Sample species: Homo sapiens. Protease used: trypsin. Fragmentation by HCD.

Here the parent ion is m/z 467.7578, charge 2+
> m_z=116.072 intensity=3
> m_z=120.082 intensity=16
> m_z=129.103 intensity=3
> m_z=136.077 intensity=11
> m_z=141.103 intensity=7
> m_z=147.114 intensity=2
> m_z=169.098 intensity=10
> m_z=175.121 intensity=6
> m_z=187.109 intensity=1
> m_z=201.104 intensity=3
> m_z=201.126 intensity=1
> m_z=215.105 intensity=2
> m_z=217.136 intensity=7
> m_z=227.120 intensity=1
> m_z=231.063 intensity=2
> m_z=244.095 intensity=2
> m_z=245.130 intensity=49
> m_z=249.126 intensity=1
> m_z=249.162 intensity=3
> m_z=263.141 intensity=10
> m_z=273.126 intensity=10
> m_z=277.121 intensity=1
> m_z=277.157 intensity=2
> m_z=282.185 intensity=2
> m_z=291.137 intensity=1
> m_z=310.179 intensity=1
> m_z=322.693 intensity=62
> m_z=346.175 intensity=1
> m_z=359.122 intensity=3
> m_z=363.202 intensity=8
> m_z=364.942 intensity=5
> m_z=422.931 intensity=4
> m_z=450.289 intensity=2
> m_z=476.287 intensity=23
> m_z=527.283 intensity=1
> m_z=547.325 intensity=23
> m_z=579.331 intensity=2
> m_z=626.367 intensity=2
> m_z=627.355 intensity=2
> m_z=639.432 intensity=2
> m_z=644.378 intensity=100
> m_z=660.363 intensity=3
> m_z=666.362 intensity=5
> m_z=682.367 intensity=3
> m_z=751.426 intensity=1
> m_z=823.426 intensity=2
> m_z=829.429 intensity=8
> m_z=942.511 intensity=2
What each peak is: 175.12 y1+, 363.20 y3+, 476.29 y4+, 547.33 y5+, 644.38 y6+, 322.69 y6++, 291.14 b2+, 346.18 y3-NH3+, 626.37 y6-H2O+, 627.36 y6-NH3+, 273.13 b2-H2O+, 116.07 a1+, 263.14 a2+, 141.10 int. PA-CO, 169.10 int. PA, 201.13 int. LS, 217.14 int. FP-CO, 245.13 int. FP, 282.19 int. PAL, 120.08 Imm-F
Rank 1: [Acetyl]-TFPALSTR 99%
Theoretical neutral mass: 933.4920 Da; Intensity explained: 81%; From protein: Neuropilin-1 (NRP1, O14786); Position in protein: 553-560; Measured neutral mass: 933.501 Da; Residues the ladder does not order: T1-F2, S6-T7